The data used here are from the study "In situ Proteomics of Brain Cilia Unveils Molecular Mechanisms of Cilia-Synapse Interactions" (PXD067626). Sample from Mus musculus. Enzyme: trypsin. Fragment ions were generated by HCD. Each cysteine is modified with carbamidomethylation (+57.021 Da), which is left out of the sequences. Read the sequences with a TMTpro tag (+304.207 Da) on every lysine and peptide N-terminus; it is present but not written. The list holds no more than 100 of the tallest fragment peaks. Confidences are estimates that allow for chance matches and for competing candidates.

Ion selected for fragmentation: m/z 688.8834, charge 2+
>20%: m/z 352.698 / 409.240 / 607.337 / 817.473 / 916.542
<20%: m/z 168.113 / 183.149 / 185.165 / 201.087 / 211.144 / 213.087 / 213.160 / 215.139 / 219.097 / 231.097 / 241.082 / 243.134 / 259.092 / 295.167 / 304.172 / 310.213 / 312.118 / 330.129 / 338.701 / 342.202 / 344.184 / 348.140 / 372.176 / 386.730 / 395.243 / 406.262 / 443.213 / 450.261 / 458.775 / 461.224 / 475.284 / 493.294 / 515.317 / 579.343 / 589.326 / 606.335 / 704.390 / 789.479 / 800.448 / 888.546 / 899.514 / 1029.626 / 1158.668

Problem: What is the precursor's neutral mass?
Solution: Subtract 1.00728 from the m/z and multiply the result by 2: 1375.752 Da.

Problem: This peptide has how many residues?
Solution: Peptide length = 10 residues.

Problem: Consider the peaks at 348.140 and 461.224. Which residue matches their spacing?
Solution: The residue mass of leucine or isoleucine (L/I) is 113.084, which matches the gap of 113.084.

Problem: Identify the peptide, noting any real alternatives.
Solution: TSNPLVLEEA
Estimated probability: 0.99

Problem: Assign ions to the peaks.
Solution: 219.097 is y2 +EA | 348.140 is y3 +E | 461.224 is y4 +L | 406.262 is b1 +T | 493.294 is b2 +S | 607.337 is b3 +N | 704.390 is b4 +P | 817.473 is b5 +L | 916.542 is b6 +V | 1029.626 is b7 +L | 1158.668 is b8 +E | 201.087 is y2-H2O | 330.129 is y3-H2O | 443.213 is y4-H2O | 475.284 is b2-H2O | 589.326 is b3-H2O | 800.448 is b5-NH3 | 899.514 is b6-NH3 | 579.343 is a3 | 789.479 is a5 | 888.546 is a6 | 183.149 is int. PL-CO | 185.165 is int. LV-CO | 211.144 is int. PL | 213.160 is int. LV | 215.139 is int. LE-CO | 231.097 is int. EE-CO | 241.082 is int. EE-H2O | 243.134 is int. LE | 259.092 is int. EE | 310.213 is int. PLV | 342.202 is int. VLE | 372.176 is int. LEE

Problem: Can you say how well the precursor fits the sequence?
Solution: That is an error of +0.2 ppm, since the calculated m/z is 688.8833.

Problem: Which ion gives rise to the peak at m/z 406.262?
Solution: m/z 406.262 corresponds to b1, i.e. the first residue (T), charge 1+.